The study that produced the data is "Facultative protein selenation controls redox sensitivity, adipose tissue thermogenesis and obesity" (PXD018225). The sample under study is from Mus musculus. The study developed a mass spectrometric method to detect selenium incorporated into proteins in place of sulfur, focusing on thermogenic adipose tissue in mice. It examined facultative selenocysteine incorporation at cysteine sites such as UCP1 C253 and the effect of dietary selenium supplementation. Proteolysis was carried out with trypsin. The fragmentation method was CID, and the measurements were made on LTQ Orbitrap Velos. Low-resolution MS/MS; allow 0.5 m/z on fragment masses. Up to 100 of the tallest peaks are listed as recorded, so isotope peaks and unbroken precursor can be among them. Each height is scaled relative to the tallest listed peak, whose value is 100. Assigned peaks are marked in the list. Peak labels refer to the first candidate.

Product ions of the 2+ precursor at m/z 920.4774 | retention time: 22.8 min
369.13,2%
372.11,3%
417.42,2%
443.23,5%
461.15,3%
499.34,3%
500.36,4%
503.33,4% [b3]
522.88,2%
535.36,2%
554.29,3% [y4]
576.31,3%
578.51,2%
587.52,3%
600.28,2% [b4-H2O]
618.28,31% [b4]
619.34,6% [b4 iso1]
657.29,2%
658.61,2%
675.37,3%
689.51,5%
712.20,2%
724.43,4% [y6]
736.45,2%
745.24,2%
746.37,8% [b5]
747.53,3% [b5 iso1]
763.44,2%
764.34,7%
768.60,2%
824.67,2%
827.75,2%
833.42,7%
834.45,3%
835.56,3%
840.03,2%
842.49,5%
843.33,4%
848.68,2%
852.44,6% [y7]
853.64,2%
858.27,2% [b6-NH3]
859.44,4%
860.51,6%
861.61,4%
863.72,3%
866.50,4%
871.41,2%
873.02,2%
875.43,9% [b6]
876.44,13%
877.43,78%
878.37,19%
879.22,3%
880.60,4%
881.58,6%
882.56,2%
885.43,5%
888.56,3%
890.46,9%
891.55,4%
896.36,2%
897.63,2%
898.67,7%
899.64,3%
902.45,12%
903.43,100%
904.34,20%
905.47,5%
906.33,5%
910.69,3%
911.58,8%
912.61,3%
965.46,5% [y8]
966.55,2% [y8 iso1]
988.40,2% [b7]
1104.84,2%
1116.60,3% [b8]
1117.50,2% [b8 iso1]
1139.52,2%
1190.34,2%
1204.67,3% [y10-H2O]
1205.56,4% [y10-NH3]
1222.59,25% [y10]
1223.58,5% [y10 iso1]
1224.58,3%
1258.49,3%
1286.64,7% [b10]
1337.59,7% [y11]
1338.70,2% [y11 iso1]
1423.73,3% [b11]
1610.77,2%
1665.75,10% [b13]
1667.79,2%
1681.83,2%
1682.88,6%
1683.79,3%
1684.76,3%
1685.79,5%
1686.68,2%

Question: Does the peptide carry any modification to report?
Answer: Yes, the peptide bears a TMT 6/10/11-plex tag on the N-terminus.

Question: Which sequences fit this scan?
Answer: [TMT6plex]-GSEDQELQGLHLER
Match confidence: 99%